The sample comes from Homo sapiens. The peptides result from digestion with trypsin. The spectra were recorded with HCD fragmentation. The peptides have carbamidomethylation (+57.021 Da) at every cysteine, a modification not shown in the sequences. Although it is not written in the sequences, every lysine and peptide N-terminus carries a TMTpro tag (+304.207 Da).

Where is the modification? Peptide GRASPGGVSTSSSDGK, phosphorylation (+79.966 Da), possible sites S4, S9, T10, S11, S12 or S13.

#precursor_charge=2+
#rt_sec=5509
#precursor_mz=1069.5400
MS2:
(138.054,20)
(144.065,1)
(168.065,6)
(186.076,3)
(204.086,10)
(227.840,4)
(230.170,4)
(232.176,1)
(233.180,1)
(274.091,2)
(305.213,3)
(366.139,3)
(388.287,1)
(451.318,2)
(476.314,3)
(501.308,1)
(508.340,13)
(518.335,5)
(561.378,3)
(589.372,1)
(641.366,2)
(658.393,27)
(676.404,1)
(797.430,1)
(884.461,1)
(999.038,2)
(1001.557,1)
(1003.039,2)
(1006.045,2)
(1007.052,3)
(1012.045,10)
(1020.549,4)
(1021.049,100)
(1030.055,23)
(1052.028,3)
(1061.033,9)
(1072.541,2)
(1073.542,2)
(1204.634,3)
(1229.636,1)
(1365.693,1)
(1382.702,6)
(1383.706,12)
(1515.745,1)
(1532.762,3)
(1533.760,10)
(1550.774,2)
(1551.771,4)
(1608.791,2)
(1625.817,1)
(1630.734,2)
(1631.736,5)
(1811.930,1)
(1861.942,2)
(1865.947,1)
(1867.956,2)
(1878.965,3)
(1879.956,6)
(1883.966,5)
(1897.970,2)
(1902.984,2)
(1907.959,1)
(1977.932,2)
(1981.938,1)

What is seen for y8 at 1072.541 and y12 at 1382.702 fits S4 and does not fit S9. The ion evidence from y8 at 1072.541 and y12 at 1382.702 matches a modified S4 and not a modification on T10. A modification at S4 accounts for y6 at 884.461, y8 at 1072.541 and y12 at 1382.702, whereas one at S11 does not. Assigned site S4: GRAS[Phospho]PGGVSTSSSDGK.

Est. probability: 99%
Peak annotations: [(658.39, "b4-H3PO4"), (508.34, "y2"), (1061.03, "parent-NH3++"), (1382.70, "y12"), (518.34, "b2"), (1020.55, "parent-H3PO4++"), (561.38, "a3"), (1532.76, "b14-H3PO4"), (305.21, "intact tag"), (1073.54, "y8 13C"), (1072.54, "y8"), (1630.73, "b14"), (451.32, "y1"), (589.37, "b3"), (797.43, "y5"), (884.46, "y6"), (501.31, "b2-NH3")]